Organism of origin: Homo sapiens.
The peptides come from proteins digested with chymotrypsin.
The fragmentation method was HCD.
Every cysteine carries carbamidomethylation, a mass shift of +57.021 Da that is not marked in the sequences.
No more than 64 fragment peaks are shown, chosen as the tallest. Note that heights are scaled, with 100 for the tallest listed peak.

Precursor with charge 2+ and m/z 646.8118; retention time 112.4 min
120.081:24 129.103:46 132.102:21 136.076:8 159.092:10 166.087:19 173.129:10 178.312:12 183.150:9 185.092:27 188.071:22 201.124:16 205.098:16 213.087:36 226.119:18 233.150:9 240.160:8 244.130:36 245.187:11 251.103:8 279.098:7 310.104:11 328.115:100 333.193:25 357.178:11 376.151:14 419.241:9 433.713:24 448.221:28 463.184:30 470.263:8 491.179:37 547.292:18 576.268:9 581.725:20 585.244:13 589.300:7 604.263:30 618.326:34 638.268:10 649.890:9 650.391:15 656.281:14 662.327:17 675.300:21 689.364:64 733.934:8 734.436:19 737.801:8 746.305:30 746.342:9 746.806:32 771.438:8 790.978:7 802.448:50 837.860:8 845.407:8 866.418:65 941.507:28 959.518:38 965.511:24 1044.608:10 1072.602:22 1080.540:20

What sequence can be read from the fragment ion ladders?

The precursor ion at m/z 646.8118 carries charge 2+, so its neutral mass is 1291.609 Da.

y series, read from the C-terminus, starting from water plus a proton (19.018):
y1 205.098: +186.080 = W
y2 333.193: +128.095 = K
y3 448.221: +115.028 = D
y4 547.292: +99.071 = V
y5 618.326: +71.034 = A
y6 689.364: +71.038 = A
y7 802.448: +113.084 = L/I
y8 965.511: +163.063 = Y
y9 1080.540: +115.029 = D
From the last y ion up to MH+: 212.08 = tentatively D + P, order unknown

b series | from N-terminus | start H+ (1.007):
b2 213.087: +212.080 = tentatively D + P, order unknown
b3 328.115: +115.028 = D
b4 491.179: +163.064 = Y
b5 604.263: +113.084 = L/I
b6 675.300: +71.037 = A
b7 746.342: +71.042 = A
b8 845.407: +99.065 = V
Subtract the last b ion from the whole peptide (MH+, less water): 429.20 = an unread stretch

What the steps support is <212.080>DYLAAVDKW; they leave the rest open. Each L may be isoleucine.

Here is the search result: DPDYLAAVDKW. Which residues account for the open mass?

DP weighs 212.080, for the gap of 212.080.
Peptide mass: 1291.608 Da (calculated).

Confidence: 99%
Peak annotations: 136.076 -> immonium Y, 159.092 -> immonium W, 185.092 -> a2, 205.098 -> y1, 213.087 -> b2, 244.130 -> DK internal, 251.103 -> DY-CO internal, 279.098 -> DY internal, 310.104 -> b3-H2O, 328.115 -> b3, 333.193 -> y2, 357.178 -> AAVD internal, 376.151 -> PDY internal, 448.221 -> y3, 463.184 -> a4, 491.179 -> b4, 547.292 -> y4, 576.268 -> a5, 589.300 -> y10++, 604.263 -> b5, 618.326 -> y5, 675.300 -> b6, 689.364 -> y6, 746.342 -> b7, 802.448 -> y7, 845.407 -> b8, 965.511 -> y8, 1080.540 -> y9